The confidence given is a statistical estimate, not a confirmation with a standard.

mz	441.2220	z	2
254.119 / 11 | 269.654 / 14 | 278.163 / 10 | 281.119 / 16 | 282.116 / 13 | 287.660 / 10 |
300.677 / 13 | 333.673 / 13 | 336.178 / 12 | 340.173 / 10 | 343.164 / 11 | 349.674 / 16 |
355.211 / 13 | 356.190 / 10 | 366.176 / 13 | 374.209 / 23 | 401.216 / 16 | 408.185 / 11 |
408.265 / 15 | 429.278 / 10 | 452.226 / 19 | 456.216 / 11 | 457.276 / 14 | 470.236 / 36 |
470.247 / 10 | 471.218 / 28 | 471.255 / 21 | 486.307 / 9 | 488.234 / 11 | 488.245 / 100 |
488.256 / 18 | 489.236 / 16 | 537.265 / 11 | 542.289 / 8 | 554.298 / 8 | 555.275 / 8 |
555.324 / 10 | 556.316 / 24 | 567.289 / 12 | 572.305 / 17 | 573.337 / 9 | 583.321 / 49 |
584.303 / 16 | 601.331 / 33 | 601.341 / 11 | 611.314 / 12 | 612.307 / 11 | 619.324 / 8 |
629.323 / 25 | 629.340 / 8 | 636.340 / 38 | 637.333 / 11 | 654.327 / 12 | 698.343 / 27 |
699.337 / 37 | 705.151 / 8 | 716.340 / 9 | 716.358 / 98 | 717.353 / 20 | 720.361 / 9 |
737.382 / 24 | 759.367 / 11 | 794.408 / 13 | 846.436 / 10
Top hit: SGTKNLDF (confidence 99%)
PTMs: none
Error: +0.5 ppm
Explained intensity: 54%
Backbone bonds with an ion: 7 of 7
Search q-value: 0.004
Protein match: Zinc finger matrin-type protein 2 (Zmat2, Q9CPW7)
Organism: Mus musculus
Neutral mass: 880.429 Da
Peak annotations: int. NLD at 343.164, b7-H2O^2+ at 349.674, b4-H2O at 356.190, b4 at 374.209, int. GTKN at 401.216, int. TKNL at 457.276, b5-H2O at 470.236, b5-NH3 at 471.218, int. KNLD at 471.255, b5 at 488.245, a6 at 573.337, b6-H2O at 583.321, b6-NH3 at 584.303, b6 at 601.331, y5 at 636.340, b7-H2O at 698.343, b7-NH3 at 699.337, b7 at 716.358, y6-NH3 at 720.361, y6 at 737.382, y7 at 794.408

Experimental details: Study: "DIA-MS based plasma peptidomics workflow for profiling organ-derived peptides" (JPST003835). The sample originates from Mus musculus. Conditions of this sample: material: plasma; extract: endogenous peptide extract. Sample preparation did not include digestion with a protease. The measurements were made on timsTOF HT.